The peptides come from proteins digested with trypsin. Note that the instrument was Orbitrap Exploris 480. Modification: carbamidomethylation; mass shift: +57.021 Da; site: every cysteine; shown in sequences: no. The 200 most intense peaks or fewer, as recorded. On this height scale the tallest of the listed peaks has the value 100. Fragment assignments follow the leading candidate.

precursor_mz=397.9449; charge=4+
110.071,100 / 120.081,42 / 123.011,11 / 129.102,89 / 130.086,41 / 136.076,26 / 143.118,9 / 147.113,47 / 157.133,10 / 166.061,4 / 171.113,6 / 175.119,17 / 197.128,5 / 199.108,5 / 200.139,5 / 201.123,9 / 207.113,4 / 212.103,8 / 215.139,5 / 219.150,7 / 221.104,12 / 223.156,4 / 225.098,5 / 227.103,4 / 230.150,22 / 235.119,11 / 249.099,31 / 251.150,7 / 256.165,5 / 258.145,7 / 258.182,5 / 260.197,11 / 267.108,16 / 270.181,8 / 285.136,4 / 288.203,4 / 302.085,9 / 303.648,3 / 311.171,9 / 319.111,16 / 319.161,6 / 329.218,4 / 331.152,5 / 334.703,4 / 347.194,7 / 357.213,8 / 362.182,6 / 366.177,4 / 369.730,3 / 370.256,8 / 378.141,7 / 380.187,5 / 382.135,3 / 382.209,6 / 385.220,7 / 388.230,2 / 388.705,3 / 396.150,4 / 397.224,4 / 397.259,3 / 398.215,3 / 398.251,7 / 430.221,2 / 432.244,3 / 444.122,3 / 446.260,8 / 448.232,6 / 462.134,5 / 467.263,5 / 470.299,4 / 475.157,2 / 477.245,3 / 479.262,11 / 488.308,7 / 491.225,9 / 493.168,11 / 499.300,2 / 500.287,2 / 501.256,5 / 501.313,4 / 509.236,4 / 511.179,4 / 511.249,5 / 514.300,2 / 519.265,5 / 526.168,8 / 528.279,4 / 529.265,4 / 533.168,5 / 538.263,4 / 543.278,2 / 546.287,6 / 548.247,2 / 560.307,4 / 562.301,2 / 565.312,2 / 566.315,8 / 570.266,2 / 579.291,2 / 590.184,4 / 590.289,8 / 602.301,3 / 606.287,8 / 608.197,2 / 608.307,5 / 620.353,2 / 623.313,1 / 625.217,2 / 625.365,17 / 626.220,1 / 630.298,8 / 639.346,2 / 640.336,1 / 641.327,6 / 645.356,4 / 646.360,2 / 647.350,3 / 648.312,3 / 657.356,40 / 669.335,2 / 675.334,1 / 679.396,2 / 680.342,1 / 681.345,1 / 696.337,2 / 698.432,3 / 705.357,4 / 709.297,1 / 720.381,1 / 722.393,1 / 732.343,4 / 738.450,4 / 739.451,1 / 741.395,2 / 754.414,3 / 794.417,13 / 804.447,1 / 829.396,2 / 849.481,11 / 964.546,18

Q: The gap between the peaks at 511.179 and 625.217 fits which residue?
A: The gap amounts to 114.038; the matching residue is asparagine (N) at residue mass 114.043.

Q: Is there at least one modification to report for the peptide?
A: None.

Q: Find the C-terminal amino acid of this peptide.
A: The residue is lysine (K).

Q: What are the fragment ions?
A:
mz,ion
147.113,y_1
260.197,y_2
488.308,y_4
625.365,y_5
738.450,y_6
369.730,y_6++
964.546,y_8
267.108,b_2
396.150,b_3
511.179,b_4
625.217,b_5
129.102,y_1-H2O
130.086,y_1-NH3
470.299,y_4-H2O
849.481,y_7-H2O
249.099,b_2-H2O
378.141,b_3-H2O
493.168,b_4-H2O
608.197,b_5-NH3
366.177,int(HEV)
382.135,int(HED)
477.245,int(PELH)
479.262,int(LHEV)
509.236,int(ELHE)
606.287,int(PELHE)
705.357,int(PELHEV)
110.071,imm(H)
626.220,b_5 iso1
739.451,y_6 iso1

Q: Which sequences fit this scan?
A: EHEDNPELHEVLK, 0.99

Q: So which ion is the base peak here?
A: m/z 110.071, ion imm(H), the immonium ion of histidine.

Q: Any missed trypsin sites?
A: The peptide contains none.

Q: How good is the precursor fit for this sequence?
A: Error -1.5 ppm vs. calculated m/z 397.9455.

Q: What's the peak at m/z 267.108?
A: Ion b_2 is the peak at m/z 267.108: the first 2 residues (EH), charge 1+.